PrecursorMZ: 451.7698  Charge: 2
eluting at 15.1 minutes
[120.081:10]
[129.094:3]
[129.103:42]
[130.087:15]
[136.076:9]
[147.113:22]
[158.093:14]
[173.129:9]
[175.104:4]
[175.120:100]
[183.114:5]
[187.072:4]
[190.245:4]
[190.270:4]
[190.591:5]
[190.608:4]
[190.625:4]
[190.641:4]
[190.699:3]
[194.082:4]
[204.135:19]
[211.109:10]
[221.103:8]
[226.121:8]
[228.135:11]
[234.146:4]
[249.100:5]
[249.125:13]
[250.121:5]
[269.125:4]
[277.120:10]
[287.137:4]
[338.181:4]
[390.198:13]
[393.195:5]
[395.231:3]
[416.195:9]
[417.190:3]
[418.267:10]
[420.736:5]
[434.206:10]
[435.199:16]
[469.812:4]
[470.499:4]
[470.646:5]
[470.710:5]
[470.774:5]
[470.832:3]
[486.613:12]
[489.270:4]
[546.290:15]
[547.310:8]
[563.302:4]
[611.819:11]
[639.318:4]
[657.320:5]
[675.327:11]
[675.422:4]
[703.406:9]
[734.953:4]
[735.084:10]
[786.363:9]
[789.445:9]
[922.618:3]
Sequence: LNKELASK
Probability: 99%
Mods: none
Elemental formula: C39H71N11O13
Theoretical neutral mass: 901.5233 Da
Precursor error: +2.0 ppm
Share of listed intensity explained: 22%
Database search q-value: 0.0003
Protein: Structural maintenance of chromosomes protein 1A (SMC1A, Q14683)
Position in protein: 238-245
Taxon: Homo sapiens
Stretches of unproven order: L5-A6
Assigned peaks: 147.113 y1; 234.146 y2; 418.267 y4; 547.310 y5; 789.445 y7; 395.231 y7^2+; 228.135 b2; 129.103 y1-18; 130.087 y1-17; 211.109 b2-17

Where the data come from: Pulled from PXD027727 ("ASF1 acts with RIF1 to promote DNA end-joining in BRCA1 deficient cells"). Organism of origin: Homo sapiens. Digest: trypsin. Spectra were recorded on Q Exactive HF using HCD fragmentation.